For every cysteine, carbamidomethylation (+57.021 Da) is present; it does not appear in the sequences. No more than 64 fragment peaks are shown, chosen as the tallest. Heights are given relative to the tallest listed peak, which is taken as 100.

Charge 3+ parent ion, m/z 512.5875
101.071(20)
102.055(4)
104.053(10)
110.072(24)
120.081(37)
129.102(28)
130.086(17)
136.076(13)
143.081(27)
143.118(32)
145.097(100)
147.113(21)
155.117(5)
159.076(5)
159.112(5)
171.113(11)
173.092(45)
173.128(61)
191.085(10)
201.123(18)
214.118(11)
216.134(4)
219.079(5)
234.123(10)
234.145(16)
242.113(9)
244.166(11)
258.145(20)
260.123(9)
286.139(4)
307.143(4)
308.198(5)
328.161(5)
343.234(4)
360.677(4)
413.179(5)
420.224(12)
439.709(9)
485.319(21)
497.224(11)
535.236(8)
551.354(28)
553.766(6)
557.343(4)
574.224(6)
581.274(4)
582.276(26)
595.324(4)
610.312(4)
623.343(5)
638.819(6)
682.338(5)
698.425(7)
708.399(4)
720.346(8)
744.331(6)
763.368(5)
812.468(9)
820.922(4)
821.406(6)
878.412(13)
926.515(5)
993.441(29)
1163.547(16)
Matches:
1. TASLGIDGTHYWSK (firm, 99%)
Molecular formula: C69H102N18O22 | Theoretical neutral mass: 1534.7416 Da | Error: -0.6 ppm | Matched intensity: 65% | Backbone bonds with an ion: 10 of 13 | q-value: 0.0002 | Protein match: Dihydropyrimidinase-related protein 3 (DPYSL3, Q14195) | Observed mass: 1534.741 Da | Peptide ends: one end was not made by the enzyme
Identified fragments:
- 147.113: y(1)
- 234.145: y(2)
- 420.224: y(3)
- 720.346: y(5)
- 360.677: y(5) 2+
- 878.412: y(7)
- 439.709: y(7) 2+
- 993.441: y(8)
- 497.224: y(8) 2+
- 553.766: y(9) 2+
- 1163.547: y(10)
- 582.276: y(10) 2+
- 638.819: y(11) 2+
- 682.338: y(12) 2+
- 173.092: b(2)
- 260.123: b(3)
- 129.102: y(1)-H2O
- 130.086: y(1)-NH3
- 216.134: y(2)-H2O
- 242.113: b(3)-H2O
- 145.097: a(2)
- 143.118: int LG-CO
- 159.076: int AS
- 171.113: int LG
- 173.128: int SL-CO
- 201.123: int SL
- 258.145: int SLG
- 286.139: int GID
- 110.072: immonium H
- 136.076: immonium Y

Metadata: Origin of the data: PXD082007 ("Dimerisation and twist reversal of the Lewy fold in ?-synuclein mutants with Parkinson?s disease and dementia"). The origin of the sample is Homo sapiens. Sample details: material: brain; extract: sarkosyl-insoluble fraction; method: label-free LC-MS/MS, Q Exactive Plus. The protease here was trypsin. Fragmentation = HCD.